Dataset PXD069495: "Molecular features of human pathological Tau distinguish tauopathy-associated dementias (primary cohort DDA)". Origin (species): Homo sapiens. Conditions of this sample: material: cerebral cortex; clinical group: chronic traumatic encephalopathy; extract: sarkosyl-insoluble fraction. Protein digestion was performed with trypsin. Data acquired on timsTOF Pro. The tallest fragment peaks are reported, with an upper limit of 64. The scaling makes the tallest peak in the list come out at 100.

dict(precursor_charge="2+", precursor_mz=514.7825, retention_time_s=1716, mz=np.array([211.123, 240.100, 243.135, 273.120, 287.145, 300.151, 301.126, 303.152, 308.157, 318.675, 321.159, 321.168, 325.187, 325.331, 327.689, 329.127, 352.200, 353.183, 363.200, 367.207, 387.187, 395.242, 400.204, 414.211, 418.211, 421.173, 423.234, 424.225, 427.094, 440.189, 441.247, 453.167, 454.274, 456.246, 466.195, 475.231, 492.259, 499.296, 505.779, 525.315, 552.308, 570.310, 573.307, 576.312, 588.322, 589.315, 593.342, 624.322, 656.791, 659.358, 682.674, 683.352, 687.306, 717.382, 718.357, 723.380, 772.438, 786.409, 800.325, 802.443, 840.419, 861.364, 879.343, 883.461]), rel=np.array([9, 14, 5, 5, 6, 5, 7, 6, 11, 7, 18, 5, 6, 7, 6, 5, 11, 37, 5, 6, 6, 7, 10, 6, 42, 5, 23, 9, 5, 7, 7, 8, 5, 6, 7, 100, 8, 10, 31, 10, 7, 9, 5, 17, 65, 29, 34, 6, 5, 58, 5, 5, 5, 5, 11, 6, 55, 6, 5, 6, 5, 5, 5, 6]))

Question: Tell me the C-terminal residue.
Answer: It is lysine (K).

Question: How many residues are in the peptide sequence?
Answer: 9 residues.

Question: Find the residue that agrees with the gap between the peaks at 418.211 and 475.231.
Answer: The two peaks differ by 57.020; this matches glycine (G), residue mass 57.021.

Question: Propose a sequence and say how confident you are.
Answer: QQLAIGPC[Propionamide]K
Match confidence: 99%

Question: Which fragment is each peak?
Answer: b2-NH3 240.100, y2 321.159, int(GPC[Propionamide]) 329.127, b3-H2O 352.200, b3-NH3 353.183, y3-H2O 400.204, y3 418.211, b4-H2O 423.234, b4-NH3 424.225, b4 441.247, y4 475.231, prec-H2O(2+) 505.779, y5 588.322, b6-H2O 593.342, y6 659.358, y7 772.438, y8-NH3 883.461

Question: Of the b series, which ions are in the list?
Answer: b4.

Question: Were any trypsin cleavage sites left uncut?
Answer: None present.

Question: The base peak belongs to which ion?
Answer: Identity of m/z 475.231: y4 - the last 4 residues (GPCK), charge 1+.